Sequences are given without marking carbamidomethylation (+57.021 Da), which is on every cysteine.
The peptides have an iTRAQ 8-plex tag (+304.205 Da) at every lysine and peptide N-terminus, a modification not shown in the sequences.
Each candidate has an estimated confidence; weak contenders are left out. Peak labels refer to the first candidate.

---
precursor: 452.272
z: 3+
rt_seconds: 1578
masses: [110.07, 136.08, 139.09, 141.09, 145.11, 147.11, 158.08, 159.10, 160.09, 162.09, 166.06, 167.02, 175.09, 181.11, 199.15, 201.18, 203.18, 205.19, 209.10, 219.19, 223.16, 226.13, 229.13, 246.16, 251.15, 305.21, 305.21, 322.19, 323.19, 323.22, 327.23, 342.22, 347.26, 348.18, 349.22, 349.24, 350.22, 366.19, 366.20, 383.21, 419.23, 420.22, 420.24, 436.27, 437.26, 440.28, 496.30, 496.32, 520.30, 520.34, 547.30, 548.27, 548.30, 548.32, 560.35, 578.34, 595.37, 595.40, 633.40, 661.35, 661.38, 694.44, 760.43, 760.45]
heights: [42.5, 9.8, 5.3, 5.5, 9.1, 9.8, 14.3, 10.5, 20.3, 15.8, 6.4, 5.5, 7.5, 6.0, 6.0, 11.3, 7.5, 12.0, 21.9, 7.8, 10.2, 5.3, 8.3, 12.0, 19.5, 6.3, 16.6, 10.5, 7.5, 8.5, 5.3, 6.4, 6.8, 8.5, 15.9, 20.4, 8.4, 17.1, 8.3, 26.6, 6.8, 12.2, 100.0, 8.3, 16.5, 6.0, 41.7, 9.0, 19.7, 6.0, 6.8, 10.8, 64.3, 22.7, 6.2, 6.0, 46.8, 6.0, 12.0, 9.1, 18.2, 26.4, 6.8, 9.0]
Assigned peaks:
110.07,imm(H)
181.11,HA-CO internal
209.10,HA internal
223.16,LH-CO internal
229.13,y2-NH3
251.15,LH internal
305.21,cleaved tag
322.19,LHA internal
350.22,VLH internal
366.19,y3-NH3
383.21,y3
420.24,b1
440.28,QLVV internal
496.30,y4
520.30,a2
548.30,b2
578.34,y5-NH3
595.37,y5
633.40,a3
661.38,b3
694.44,y6
760.45,b4
Proposed peptide: DQLVVLHAR (99%)
Modifications: only the fixed ones
Monoisotopic mass: 1353.8035 Da
Intensity explained: 57%
Bond coverage: 6 of 8
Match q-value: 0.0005
Source protein: Myosin IG (MYO1G, A0ABI7XAK1)
Residues the ladder does not order: H7-R9

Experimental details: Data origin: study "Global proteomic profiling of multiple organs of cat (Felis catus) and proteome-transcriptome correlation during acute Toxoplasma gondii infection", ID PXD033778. The sample was taken from Felis catus. Conditions of this sample: time: 7 days post-infection. enzyme=trypsin. MS instrument: TripleTOF 5600.